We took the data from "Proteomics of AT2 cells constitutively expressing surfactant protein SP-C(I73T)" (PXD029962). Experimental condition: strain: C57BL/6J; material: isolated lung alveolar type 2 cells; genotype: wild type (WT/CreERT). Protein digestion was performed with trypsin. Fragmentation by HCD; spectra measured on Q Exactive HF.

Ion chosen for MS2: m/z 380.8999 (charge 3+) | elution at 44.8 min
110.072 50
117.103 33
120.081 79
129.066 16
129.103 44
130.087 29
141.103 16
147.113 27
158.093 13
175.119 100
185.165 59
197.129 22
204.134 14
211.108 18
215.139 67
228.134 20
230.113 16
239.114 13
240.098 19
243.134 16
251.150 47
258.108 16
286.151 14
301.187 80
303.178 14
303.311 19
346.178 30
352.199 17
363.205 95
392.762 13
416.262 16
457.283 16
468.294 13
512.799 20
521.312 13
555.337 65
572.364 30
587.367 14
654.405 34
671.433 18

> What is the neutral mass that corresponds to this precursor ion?
It is 1139.678 Da, since (m/z − 1.00728) × 3 gives that value.

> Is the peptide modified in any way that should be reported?
No, there is none to report.

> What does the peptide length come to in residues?
Its length is 10 residues.

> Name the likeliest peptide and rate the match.
VQEIVGALRR - 99%

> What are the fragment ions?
{"158.093": "y1-NH3", "175.119": "y1", "211.108": "b2-NH3", "228.134": "b2", "392.762": "y7++", "457.283": "y8++", "512.799": "y9-NH3++", "521.312": "y9++", "555.337": "y5-NH3", "572.364": "y5", "654.405": "y6-NH3", "671.433": "y6"}

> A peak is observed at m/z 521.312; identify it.
m/z 521.312: y9++, the last 9 residues (QEIVGALRR), charge 2+.

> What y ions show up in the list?
y1, y5, y6, y7, y8 and y9.

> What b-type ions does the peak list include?
b2.

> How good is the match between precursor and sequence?
Calculated m/z: 380.8998; error: +0.3 ppm.